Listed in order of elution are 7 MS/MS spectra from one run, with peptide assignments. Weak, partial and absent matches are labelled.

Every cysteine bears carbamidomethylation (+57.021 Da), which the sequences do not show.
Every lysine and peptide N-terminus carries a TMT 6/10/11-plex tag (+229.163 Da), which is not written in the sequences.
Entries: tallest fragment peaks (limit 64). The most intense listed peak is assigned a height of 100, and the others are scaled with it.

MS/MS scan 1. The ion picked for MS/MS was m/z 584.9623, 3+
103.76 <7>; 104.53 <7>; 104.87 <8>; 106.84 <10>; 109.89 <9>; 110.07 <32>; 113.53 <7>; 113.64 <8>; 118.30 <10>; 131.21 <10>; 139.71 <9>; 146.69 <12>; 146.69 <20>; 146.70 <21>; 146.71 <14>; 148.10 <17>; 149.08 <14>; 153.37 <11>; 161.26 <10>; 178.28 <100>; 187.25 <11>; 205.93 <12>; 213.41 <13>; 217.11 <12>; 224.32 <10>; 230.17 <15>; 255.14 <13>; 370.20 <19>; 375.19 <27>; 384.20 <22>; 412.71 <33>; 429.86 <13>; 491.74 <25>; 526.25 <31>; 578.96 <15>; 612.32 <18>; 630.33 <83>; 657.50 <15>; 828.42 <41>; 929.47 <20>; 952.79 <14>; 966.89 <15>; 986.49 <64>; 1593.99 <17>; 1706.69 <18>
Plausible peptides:
* DTPSHGTGSVPESPR 85%
* something else 15%
Elemental formula: C70[13C]4H118N21[15N]O27; Precursor neutral mass: 1751.865 Da; Order taken from the database: D1-S4, S9-R15
Fragment ions: 630.33 = b(4) | 986.49 = y(10) | 828.42 = y(8) | 412.71 = b(6)++ | 110.07 = imm H | 526.25 = b(9)-H2O++ | 375.19 = b(5)-H2O++ | 491.74 = b(8)++ | 384.20 = b(5)++ | 929.47 = y(9) | 612.32 = b(4)-H2O | 230.17 = cleaved tag | 578.96 = precursor-H2O+++ | 255.14 = y(2)-NH3

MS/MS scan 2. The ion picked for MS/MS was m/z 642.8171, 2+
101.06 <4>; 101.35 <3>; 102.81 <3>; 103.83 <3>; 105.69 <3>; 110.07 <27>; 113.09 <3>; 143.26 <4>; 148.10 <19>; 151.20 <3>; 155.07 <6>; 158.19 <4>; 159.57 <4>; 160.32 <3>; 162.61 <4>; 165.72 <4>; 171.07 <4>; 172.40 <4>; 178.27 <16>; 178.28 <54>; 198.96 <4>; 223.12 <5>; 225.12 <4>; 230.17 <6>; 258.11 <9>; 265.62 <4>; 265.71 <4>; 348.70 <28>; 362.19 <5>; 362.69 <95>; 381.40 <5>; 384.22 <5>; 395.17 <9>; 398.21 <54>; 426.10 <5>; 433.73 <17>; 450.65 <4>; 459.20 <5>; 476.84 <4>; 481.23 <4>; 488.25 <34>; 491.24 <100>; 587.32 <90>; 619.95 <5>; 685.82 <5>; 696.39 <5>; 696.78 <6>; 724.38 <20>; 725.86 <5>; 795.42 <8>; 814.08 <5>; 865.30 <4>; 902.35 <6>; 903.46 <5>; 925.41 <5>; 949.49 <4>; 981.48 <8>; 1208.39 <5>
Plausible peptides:
* EEVHAADLGD 95%
Elemental formula: C51[13C]4H86N13[15N]O21; Precursor neutral mass: 1283.620 Da; Order taken from the database: E1-E2, L8-D10
Fragment ions: 491.24 = b(7)++ | 587.32 = b(3) | 398.21 = b(5)++ | 488.25 = b(2) | 110.07 = imm H | 724.38 = b(4) | 433.73 = b(6)++ | 395.17 = internal-HAAD | 258.11 = internal-AAD | 795.42 = b(5) | 981.48 = b(7) | 230.17 = cleaved tag | 696.39 = a(4)

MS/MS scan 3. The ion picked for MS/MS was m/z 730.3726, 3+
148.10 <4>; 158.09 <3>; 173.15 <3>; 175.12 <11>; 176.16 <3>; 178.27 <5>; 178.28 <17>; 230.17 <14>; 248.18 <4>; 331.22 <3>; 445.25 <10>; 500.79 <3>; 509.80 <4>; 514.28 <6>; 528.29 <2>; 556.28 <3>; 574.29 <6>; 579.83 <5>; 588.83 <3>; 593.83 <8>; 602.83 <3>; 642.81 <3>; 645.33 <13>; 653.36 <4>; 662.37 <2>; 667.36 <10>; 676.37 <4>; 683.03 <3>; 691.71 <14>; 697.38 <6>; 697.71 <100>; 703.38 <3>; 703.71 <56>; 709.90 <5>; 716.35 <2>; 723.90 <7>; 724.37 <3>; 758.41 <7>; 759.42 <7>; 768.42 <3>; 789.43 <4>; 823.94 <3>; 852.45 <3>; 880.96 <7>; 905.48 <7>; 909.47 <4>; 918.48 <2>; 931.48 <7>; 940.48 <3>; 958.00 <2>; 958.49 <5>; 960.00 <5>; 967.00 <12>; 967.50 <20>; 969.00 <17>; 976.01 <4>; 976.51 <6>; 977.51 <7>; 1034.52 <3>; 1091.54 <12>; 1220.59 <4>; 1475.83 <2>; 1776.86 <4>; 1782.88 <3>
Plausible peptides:
* TNS(ph)KEGEFIAEGGGVR 98%
Elemental formula: C85[13C]8H152N23[15N]2O33P; Precursor neutral mass: 2188.096 Da; Order taken from the database: N2-S3, G12-V15
Fragment ions: 697.71 = precursor-H3PO4+++ | 230.17 = cleaved tag | 645.33 = y(7) | 1091.54 = y(11) | 175.12 = y(1) | 667.36 = b(8)-H3PO4++ | 445.25 = y(5) | 593.83 = b(7)-H3PO4++ | 759.42 = b(10)-H3PO4++ | 723.90 = b(9)-H3PO4++ | 880.96 = b(13)-H3PO4++ | 905.48 = y(9) | 758.41 = y(8) | 514.28 = b(3)-H3PO4 | 574.29 = y(6) | 1220.59 = y(12) | 909.47 = b(14)-H3PO4++ | 789.43 = y(13)++ | 331.22 = b(1) | 642.81 = b(7)++ | 500.79 = b(5)-H3PO4++ | 852.45 = b(12)-H3PO4++ | 724.37 = precursor-H2O+++ | 1034.52 = y(10) | 823.94 = b(11)-H3PO4++ | 158.09 = y(1)-NH3 | 556.28 = y(6)-H2O | 716.35 = b(8)++

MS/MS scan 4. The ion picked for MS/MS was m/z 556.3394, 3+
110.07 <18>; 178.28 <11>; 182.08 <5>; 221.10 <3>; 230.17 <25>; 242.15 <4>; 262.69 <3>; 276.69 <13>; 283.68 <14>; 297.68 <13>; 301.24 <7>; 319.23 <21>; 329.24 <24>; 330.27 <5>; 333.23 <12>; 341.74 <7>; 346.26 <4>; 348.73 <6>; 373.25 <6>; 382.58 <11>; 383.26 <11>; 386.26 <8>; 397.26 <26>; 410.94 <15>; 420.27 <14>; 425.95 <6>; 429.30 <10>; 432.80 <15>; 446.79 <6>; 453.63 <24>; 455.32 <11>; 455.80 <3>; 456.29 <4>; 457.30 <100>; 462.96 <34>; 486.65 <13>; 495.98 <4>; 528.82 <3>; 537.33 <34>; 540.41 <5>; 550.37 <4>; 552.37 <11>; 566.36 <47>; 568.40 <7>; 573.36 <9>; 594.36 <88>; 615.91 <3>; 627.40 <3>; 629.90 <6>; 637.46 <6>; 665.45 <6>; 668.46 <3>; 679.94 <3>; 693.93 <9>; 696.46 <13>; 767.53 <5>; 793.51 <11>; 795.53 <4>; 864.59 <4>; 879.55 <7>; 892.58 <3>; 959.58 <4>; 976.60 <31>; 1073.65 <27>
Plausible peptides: unknown
Precursor neutral mass: 1665.996 Da

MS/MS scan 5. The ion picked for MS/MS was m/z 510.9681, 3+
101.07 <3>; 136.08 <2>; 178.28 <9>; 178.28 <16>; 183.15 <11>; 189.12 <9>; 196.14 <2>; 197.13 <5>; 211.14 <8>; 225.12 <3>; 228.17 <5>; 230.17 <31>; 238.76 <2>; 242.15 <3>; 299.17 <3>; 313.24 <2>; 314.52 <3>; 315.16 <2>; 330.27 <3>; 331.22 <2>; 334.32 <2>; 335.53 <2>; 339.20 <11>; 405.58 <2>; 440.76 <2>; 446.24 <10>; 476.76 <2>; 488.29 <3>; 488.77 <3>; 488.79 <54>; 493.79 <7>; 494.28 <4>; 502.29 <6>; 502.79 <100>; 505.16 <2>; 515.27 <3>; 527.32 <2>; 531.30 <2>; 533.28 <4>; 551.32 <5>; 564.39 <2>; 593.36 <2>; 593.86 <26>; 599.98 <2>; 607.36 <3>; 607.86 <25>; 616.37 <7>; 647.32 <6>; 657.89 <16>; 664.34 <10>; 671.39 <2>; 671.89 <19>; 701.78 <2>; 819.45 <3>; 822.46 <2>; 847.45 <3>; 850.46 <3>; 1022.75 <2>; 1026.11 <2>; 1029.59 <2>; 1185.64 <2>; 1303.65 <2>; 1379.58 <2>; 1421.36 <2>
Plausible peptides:
* TDSNKPLQLG 99%
Elemental formula: C61[13C]8H117N15[15N]2O21; Precursor neutral mass: 1529.882 Da; Order taken from the database: L9-G10
Fragment ions: 502.79 = b(5)++ | 230.17 = cleaved tag | 607.86 = b(7)++ | 671.89 = b(8)++ | 339.20 = internal-PLQ | 446.24 = b(2) | 189.12 = y(2) | 493.79 = b(5)-H2O++ | 647.32 = b(4) | 551.32 = b(6)++ | 533.28 = b(3) | 494.28 = b(5)-NH3++ | 299.17 = y(3)-H2O | 101.07 = imm Q | 515.27 = b(3)-H2O | 331.22 = b(1) | 527.32 = y(5)

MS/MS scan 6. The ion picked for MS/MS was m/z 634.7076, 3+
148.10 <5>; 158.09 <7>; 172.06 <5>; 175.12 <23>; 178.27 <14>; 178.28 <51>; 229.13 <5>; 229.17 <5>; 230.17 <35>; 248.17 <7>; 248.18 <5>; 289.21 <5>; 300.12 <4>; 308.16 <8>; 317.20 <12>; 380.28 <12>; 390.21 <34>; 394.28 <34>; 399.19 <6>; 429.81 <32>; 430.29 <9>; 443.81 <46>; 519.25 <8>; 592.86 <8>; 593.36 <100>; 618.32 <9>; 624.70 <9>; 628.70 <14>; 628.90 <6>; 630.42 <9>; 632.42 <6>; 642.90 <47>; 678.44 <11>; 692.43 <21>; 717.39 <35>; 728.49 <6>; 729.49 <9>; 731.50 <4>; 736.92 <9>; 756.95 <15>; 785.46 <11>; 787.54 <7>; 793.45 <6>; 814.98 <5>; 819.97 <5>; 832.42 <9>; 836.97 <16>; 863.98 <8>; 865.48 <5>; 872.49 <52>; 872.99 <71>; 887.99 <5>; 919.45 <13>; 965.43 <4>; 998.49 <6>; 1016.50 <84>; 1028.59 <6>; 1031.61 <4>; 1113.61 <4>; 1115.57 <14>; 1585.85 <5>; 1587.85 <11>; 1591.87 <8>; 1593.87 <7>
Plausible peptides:
* SLKVPSDVVEGSAR 99%
Elemental formula: C77[13C]8H146N20[15N]2O26; Precursor neutral mass: 1901.101 Da; Order taken from the database: S12-A13
Fragment ions: 593.36 = b(7)++ | 1016.50 = y(10) | 642.90 = b(8)++ | 443.81 = b(4)++ | 717.39 = y(7) | 230.17 = cleaved tag | 394.28 = b(3)++ | 390.21 = y(4) | 175.12 = y(1) | 692.43 = b(9)++ | 756.95 = b(10)++ | 1115.57 = y(11) | 628.70 = precursor-H2O+++ | 919.45 = y(9) | 317.20 = b(1) | 785.46 = b(11)++ | 736.92 = y(12)++ | 430.29 = b(2) | 618.32 = y(6) | 832.42 = y(8) | 519.25 = y(5) | 787.54 = b(3) | 158.09 = y(1)-NH3 | 998.49 = y(10)-H2O | 793.45 = y(13)++ | 399.19 = internal-VPSD | 229.13 = y(2)-NH3 | 289.21 = a(1) | 819.97 = b(12)-H2O++ | 300.12 = internal-PSD

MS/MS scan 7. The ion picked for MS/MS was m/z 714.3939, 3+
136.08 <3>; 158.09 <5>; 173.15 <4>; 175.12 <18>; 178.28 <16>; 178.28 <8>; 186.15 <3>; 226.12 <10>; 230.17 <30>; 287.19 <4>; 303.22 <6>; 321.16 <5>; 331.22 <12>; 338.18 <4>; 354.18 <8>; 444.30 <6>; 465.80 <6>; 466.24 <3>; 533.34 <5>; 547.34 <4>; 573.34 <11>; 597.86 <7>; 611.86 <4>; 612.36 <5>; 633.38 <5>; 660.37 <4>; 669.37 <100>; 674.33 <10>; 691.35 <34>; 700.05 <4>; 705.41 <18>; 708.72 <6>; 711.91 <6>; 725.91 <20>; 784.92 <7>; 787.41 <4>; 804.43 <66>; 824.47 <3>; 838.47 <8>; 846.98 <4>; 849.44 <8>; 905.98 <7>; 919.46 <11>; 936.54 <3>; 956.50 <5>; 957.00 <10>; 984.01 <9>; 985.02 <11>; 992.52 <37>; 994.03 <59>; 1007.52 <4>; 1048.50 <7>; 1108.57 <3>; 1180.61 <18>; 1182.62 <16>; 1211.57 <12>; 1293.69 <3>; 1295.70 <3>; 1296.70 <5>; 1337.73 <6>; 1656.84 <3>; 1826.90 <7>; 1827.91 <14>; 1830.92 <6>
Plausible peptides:
* TIEKYEDIPQQYR 99%
Elemental formula: C91[13C]8H155N21[15N]2O29; Precursor neutral mass: 2140.160 Da; Order taken from the database: P9-Q10
Fragment ions: 669.37 = b(7)++ | 804.43 = y(6) | 691.35 = y(5) | 230.17 = cleaved tag | 725.91 = b(8)++ | 175.12 = y(1) | 1211.57 = y(9) | 331.22 = b(1) | 919.46 = y(7) | 573.34 = b(3) | 674.33 = y(5)-NH3 | 226.12 = internal-PQ | 354.18 = internal-PQQ | 838.47 = b(10)++ | 849.44 = y(11)++ | 905.98 = y(12)++ | 1048.50 = y(8) | 784.92 = y(10)++ | 708.72 = precursor-NH3+++ | 303.22 = a(1) | 444.30 = b(2) | 1337.73 = b(7) | 465.80 = b(4)++ | 158.09 = y(1)-NH3 | 321.16 = y(2)-NH3 | 612.36 = b(6)++ isotope | 660.37 = b(7)-H2O++ | 338.18 = y(2) | 787.41 = y(6)-NH3 | 611.86 = b(6)++ | 547.34 = b(5)++ | 136.08 = imm Y | 466.24 = y(3)

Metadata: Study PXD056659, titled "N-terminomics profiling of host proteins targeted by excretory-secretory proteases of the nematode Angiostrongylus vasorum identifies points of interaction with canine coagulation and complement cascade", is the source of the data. The study covers Canis lupus familiaris and Angiostrongylus vasorum. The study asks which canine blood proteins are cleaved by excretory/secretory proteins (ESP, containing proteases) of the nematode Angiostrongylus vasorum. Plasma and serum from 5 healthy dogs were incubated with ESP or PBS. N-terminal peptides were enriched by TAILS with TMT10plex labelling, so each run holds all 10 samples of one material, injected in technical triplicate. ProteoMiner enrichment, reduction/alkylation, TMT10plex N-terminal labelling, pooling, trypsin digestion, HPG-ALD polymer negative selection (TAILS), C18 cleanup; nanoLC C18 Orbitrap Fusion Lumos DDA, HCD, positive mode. Sample details: material: plasma (citrate); health: healthy; tmt channels: Angiostrongylus vasorum ESP-treated and PBS control, 5 dogs each; extract: post-polymer N-terminal peptides (TAILS). Proteins were proteolysed with trypsin. Instrument used: Orbitrap Fusion Lumos. Fragmentation used: HCD.